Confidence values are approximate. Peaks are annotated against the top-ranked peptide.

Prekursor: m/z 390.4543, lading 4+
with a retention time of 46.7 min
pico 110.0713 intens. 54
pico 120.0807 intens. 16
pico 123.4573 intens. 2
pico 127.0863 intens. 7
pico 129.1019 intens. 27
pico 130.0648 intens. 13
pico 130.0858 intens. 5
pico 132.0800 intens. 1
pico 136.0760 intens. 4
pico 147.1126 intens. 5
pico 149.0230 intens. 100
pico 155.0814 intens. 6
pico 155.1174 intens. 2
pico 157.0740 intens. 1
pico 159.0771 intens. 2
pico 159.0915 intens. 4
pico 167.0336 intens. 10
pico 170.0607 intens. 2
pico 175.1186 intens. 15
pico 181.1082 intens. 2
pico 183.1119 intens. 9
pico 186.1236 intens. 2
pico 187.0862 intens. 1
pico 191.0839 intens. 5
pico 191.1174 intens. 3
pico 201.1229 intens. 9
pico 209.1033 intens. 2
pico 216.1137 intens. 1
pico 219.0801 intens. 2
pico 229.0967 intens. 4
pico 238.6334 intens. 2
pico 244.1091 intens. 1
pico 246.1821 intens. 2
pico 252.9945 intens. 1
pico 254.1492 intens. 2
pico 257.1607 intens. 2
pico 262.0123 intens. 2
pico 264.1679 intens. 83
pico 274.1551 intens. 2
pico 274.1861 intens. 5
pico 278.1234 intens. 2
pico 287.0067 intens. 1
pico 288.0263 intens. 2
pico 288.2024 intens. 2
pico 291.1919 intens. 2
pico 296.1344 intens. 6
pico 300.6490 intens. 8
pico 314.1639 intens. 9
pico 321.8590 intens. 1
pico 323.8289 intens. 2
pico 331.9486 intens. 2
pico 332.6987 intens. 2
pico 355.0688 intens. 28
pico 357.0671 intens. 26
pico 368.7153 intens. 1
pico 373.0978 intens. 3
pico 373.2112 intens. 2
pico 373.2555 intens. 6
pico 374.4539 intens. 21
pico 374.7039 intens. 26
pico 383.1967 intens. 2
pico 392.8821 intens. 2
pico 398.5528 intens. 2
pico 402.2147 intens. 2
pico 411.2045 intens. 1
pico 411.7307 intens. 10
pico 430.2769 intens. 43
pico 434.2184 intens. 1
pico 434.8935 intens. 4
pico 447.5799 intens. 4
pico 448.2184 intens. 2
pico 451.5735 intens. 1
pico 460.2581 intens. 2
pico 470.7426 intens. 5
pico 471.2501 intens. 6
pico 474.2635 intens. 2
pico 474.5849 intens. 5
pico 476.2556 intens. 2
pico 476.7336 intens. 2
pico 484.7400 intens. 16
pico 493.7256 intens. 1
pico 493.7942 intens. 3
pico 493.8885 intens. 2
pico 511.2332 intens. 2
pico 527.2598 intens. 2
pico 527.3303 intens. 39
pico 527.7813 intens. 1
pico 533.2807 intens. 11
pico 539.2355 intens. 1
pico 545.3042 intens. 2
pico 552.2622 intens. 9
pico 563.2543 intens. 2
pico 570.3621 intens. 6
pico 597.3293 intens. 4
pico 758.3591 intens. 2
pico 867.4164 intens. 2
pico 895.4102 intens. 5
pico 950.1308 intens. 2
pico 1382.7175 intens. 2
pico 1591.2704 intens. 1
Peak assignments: immonium H (110.07), immonium F (120.08), b2-CH4SO (155.08), int SA (159.08), immonium W (159.09), y1 (175.12), int AH-CO (181.11), int KG (186.12), a2 (191.08), int AH (209.10), int GW-CO (216.11), b2 (219.08), int GW (244.11), int PGV (254.15), y2-NH3 (257.16), y5^2 (264.17), y2 (274.19), int SAH-H2O (278.12), int SAH (296.13), y6^2 (332.70), y3 (373.26), p-CH4SO^4 (374.45), p-CH4SO^4+i (374.70), y11^3 (398.55), y8^2 (411.73), y4 (430.28), y12^3 (447.58), y13^3 (471.25), y5 (527.33), y10^2 (533.28), y11^2 (597.33), a8 (867.42), b8 (895.41)
Sequence: M(ox)AFKGWSAHPGVVR 99%
Chemical formula: C71H107N21O17S; Cleavages seen: 11 of 13; From protein: Aldehyde dehydrogenase family 16 member A1 (ALDH16A1, Q8IZ83); Protein positions: 88-101; Protein's organism: Homo sapiens; Residues whose order the peaks leave open: G5-W6, S7-A8

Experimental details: Species of origin: Homo sapiens. Digestion protease: trypsin. The data were collected using HCD fragmentation.